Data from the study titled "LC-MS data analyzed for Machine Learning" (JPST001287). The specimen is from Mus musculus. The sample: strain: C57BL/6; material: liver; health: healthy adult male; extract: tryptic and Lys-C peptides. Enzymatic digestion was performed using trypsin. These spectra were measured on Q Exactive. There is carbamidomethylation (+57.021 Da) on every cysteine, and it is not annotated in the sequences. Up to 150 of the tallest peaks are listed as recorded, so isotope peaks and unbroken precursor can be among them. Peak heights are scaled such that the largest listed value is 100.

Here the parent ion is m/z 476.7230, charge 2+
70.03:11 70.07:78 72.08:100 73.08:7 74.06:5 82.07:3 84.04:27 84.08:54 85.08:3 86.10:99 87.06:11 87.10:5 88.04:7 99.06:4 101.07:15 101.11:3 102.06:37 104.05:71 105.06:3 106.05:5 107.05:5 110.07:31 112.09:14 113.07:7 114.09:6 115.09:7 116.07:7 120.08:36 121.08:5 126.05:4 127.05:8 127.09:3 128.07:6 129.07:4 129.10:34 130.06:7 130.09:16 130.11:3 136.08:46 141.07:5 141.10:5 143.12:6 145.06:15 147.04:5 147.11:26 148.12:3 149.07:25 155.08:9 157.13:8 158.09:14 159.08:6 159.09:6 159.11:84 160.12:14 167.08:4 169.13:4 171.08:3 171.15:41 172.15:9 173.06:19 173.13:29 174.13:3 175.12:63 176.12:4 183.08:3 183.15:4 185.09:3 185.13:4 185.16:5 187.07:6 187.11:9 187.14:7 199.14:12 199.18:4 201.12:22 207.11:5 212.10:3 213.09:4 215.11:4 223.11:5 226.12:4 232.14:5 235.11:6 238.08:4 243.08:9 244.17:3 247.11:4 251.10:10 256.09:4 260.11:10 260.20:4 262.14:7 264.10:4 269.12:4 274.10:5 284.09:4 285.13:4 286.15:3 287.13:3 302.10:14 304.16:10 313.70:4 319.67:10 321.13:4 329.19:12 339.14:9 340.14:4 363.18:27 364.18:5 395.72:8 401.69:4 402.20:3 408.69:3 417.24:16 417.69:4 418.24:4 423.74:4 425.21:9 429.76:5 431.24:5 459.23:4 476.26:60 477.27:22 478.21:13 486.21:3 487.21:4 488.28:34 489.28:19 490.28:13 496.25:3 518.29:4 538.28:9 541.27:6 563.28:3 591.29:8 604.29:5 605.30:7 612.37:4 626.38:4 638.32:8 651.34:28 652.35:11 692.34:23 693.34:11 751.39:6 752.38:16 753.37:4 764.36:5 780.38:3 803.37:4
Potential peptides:
1) TSNM(+15.99)ENIK (confidence 0.90)
Mass error: -1.8 ppm
Explained intensity: 22%
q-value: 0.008
Neutral mass: 951.431 Da
Matched peaks:
74.06 a1
84.04 imm E-H2O
84.08 imm K-NH3
85.08 imm K-NH3 iso1
86.10 imm L/I
87.06 imm N
87.10 imm L/I iso1
101.11 imm K
102.06 imm E
104.05 imm M
105.06 imm M iso1
129.10 y1-H2O
130.09 y1-NH3
130.11 y1-H2O iso1
147.11 y1
148.12 y1 iso1
171.08 b2-H2O
260.20 y2
417.69 y7-NH3²⁺
764.36 y6